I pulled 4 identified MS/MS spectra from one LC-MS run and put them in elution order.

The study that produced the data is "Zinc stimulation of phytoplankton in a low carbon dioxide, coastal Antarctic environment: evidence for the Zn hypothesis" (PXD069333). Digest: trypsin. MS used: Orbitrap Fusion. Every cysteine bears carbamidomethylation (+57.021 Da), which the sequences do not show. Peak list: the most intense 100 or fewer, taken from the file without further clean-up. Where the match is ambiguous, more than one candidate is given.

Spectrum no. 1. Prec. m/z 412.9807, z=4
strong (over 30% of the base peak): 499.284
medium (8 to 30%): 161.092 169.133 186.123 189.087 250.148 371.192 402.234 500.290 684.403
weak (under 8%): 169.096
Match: STGTHTGPLLGKPPTGK 90%
Cleavages seen: 4 of 16; Neutral mass: 1647.894 Da
Peak assignments:
- 402.234: y4+
- 499.284: y5+
- 250.148: y5++
- 684.403: y7+
- 189.087: b2+
- 186.123: y2-H2O+
- 161.092: a2+
- 500.290: y5+ isotope

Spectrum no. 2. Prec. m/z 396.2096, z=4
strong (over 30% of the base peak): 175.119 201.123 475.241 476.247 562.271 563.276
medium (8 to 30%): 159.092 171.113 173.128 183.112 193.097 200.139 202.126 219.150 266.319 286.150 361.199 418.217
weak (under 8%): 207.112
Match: AKPDHAVSTLSGGWR 90%
Cleavages seen: 6 of 14; Neutral mass: 1580.809 Da
Peak assignments:
- 175.119: y1+
- 361.199: y2+
- 418.217: y3+
- 475.241: y4+
- 562.271: y5+
- 200.139: b2+
- 183.112: b2-NH3+
- 171.113: internal AV
- 173.128: internal LS-CO
- 201.123: internal LS
- 159.092: immonium W
- 202.126: internal LS isotope
- 476.247: y4+ isotope
- 563.276: y5+ isotope

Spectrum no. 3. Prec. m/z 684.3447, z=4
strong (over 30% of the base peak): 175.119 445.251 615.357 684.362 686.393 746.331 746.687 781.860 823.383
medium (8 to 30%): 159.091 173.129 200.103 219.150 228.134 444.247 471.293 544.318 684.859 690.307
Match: AVWSTHCHNDLGLATANSLAAVAAGAR 90%
Cleavages seen: 7 of 26; Neutral mass: 2733.350 Da
Peak assignments:
- 175.119: y1+
- 445.251: y5+
- 544.318: y6+
- 615.357: y7+
- 686.393: y8+
- 746.331: b13++
- 781.860: b14++
- 823.383: b15-H2O++
- 200.103: internal AAG
- 159.091: immonium W

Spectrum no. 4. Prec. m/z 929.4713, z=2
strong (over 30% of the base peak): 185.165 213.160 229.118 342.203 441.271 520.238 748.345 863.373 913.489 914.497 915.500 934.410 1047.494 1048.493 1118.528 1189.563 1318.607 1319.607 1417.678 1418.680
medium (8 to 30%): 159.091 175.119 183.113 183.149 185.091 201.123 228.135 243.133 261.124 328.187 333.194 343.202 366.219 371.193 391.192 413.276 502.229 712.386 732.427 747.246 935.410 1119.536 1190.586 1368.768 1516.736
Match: LVEVVEAALADIDESER 90%
Cleavages seen: 13 of 16; Neutral mass: 1856.928 Da
Peak assignments:
- 175.119: y1+
- 391.192: y3+
- 520.238: y4+
- 748.345: y6+
- 863.373: y7+
- 934.410: y8+
- 1047.494: y9+
- 1118.528: y10+
- 1189.563: y11+
- 1318.607: y12+
- 1417.678: y13+
- 1516.736: y14+
- 213.160: b2+
- 342.203: b3+
- 441.271: b4+
- 502.229: y4-H2O+
- 185.165: a2+
- 413.276: a4+
- 201.123: internal VE-CO
- 229.118: internal VE
- 328.187: internal VEV
- 371.193: internal VEAA
- 935.410: y8+ isotope
- 1048.493: y9+ isotope
- 1119.536: y10+ isotope
- 1319.607: y12+ isotope
- 1418.680: y13+ isotope